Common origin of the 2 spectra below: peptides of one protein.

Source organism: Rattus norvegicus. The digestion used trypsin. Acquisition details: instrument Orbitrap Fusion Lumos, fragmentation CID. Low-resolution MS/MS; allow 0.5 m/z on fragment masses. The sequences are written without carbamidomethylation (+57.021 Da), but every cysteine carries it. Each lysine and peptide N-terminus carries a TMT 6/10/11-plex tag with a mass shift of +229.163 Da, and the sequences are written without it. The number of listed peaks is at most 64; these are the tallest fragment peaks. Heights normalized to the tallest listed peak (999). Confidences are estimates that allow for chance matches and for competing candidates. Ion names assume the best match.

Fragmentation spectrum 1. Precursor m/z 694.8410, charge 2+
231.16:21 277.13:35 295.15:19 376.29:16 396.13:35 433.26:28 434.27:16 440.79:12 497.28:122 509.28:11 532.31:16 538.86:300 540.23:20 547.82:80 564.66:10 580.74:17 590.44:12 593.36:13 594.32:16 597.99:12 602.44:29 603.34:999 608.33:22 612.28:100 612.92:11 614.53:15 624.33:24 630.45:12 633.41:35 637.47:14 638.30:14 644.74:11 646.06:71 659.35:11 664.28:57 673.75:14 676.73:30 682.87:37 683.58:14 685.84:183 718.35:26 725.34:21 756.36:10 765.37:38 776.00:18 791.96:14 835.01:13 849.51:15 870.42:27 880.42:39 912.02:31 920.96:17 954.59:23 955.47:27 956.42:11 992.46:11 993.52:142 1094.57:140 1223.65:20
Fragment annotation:
mz,ion
277.13,y2-H2O
295.15,y2
396.13,y3
509.28,y4
624.33,y5
664.28,b4
685.84,p-H2O++
725.34,y6
765.37,b5
880.42,b6
993.52,b7
1094.57,b8
Top candidate: DFTATDLTEF
Confidence: 99%

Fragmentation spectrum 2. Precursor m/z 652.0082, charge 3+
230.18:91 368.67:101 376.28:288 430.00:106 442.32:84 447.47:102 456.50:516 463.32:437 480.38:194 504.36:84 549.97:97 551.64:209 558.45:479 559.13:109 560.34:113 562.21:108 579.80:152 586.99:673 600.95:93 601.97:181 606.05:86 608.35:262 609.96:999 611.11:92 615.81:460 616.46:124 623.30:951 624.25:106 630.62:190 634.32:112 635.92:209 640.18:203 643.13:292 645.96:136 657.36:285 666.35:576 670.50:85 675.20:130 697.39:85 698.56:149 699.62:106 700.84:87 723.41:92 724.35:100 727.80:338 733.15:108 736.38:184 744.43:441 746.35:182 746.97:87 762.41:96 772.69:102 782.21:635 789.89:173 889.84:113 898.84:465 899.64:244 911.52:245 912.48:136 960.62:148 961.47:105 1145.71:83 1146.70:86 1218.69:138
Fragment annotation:
mz,ion
368.67,y4++
376.28,y1
463.32,y2
558.45,b3
600.95,b9-H2O++
606.05,y8++
609.96,b9++
623.30,y3
624.25,y3 M+1
645.96,p-H2O+++
657.36,b4
666.35,b10++
736.38,y4
744.43,b5
746.35,b11++ or y11-H2O++
789.89,b12++ or y12-H2O++
1218.69,b9
Top candidate: QSIVSGCQEICSK
Confidence: 99%

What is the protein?
3-ketoacyl-CoA thiolase, mitochondrial (Acaa2, P13437).

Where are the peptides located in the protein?
DFTATDLTEF (26-35), QSIVSGCQEICSK (97-109).

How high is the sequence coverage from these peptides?
6% of the protein: 23 of 397 residues.